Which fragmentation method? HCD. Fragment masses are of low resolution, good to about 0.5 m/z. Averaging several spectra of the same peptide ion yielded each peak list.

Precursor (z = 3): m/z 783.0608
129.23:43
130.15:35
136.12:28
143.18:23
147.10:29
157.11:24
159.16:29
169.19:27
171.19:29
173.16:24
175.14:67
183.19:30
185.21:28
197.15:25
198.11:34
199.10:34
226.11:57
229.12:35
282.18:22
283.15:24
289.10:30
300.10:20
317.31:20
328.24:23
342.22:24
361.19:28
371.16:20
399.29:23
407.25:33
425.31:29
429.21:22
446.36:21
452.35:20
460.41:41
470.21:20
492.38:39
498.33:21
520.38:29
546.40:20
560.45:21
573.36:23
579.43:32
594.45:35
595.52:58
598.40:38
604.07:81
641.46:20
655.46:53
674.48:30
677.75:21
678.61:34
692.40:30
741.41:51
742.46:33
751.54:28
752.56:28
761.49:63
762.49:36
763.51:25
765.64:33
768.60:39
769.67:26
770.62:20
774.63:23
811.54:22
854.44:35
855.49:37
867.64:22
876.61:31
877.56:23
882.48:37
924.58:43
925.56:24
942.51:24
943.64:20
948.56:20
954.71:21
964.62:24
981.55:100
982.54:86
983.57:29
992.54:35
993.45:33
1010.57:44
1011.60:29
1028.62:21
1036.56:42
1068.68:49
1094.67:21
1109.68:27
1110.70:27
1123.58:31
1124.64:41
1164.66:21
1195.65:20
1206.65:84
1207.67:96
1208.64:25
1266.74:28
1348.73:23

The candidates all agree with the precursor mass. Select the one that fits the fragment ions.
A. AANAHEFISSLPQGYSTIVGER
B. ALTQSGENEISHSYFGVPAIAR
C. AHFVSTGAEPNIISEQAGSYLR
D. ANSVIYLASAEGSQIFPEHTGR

A (AANAHEFISSLPQGYSTIVGER).

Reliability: confident, 99%
Peak labels: 175.14: y(1), 361.19: y(3), 460.41: y(4), 573.36: y(5), 674.48: y(6), 761.49: y(7), 924.58: y(8), 981.55: y(9), 1109.68: y(10), 1206.65: y(11), 604.07: y(11)++, 143.18: b(2), 328.24: b(4), 594.45: b(6), 741.41: b(7), 371.16: b(7)++, 854.44: b(8), 1028.62: b(10), 1348.73: b(13)-H2O, 229.12: a(3), 1010.57: y(18)++ or b(10)-H2O, 136.12: immonium Y, 762.49: y(7) 13C, 925.56: y(8) 13C